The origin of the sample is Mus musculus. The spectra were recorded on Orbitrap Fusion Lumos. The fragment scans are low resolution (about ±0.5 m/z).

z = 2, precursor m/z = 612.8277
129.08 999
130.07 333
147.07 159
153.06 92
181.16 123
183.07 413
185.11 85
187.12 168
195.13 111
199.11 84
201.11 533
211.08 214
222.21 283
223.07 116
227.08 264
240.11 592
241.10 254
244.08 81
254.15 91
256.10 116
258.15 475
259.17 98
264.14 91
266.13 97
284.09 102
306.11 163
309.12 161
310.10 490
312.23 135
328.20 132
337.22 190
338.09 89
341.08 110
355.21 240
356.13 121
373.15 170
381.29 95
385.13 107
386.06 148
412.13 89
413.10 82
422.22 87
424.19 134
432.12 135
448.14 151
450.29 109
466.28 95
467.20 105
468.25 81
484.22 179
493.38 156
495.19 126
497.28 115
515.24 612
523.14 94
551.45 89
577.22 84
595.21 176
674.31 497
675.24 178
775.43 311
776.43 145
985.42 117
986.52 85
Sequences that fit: {"(-17.03)-QKPITPETAEK": "99%"}
Mods: ammonia loss on the N-terminus
Formula: C54H89N13O19
Monoisotopic mass: 1223.6398 Da
Mass error: +0.9 ppm
Explained intensity: 39%
Backbone bonds with an ion: 7 of 10
Residues whose order the peaks leave open: Q1-K2, T8-E10
Annotated peaks: 129.08 is y1-H2O, 147.07 is y1, 222.21 is b2-H2O, 240.11 is b2, 258.15 is y2-H2O, 309.12 is a3, 337.22 is b3, 422.22 is a4, 448.14 is y4, 450.29 is b4, 493.38 is y9(2+), 551.45 is b5, 577.22 is y5, 674.31 is y6, 675.24 is y6 isotope, 775.43 is y7, 776.43 is y7 isotope, 985.42 is y9, 986.52 is y9 isotope